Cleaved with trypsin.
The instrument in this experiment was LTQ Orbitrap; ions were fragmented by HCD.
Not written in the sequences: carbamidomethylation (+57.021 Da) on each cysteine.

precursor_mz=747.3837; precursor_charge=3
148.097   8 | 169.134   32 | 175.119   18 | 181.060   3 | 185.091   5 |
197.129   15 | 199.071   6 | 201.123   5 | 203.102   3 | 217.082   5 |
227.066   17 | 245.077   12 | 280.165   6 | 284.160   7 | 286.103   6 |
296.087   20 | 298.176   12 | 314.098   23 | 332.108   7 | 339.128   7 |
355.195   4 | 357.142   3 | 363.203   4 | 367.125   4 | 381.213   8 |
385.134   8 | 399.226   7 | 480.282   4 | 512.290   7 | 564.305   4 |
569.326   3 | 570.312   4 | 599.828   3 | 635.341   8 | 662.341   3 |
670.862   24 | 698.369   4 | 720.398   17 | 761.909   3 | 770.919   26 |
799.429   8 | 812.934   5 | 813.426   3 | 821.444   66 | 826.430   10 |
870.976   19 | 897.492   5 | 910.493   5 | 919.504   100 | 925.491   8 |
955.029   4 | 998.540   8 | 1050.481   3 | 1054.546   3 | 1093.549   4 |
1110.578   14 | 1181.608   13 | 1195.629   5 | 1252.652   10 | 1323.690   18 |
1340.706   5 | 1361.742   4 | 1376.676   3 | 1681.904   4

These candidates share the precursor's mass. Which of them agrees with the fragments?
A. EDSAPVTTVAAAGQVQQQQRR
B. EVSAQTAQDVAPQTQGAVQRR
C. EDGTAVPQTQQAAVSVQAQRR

Candidate A, EDSAPVTTVAAAGQVQQQQRR. Matches (b and y ions) = 15 for A, 2 for B and 4 for C.

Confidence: 0.99
Peaks accounted for: y1 175.119 | y9++ 564.305 | y10++ 599.828 | y11++ 635.341 | y12 1340.706 | y12++ 670.862 | y13++ 720.398 | y14++ 770.919 | y15++ 821.444 | y16++ 870.976 | y17++ 919.504 | y18++ 955.029 | y19++ 998.540 | b2 245.077 | b3 332.108 | y4-H2O 569.326 | y4-NH3 570.312 | y5-NH3 698.369 | y6-NH3 826.430 | y7-NH3 925.491 | y9-NH3 1110.578 | y10-NH3 1181.608 | y11-NH3 1252.652 | y12-NH3 1323.690 | y12-NH3++ 662.341 | y14-H2O++ 761.909 | y15-NH3++ 812.934 | y17-H2O++ 910.493 | b2-H2O 227.066 | b3-H2O 314.098 | b4-H2O 385.134 | a2 217.082 | int. PV-CO 169.134 | int. TT-H2O 185.091 | int. PV 197.129 | int. VT 201.123 | int. TT 203.102 | int. PVT-H2O 280.165 | int. PVT 298.176 | int. SAPV 355.195 | int. PVTT 399.226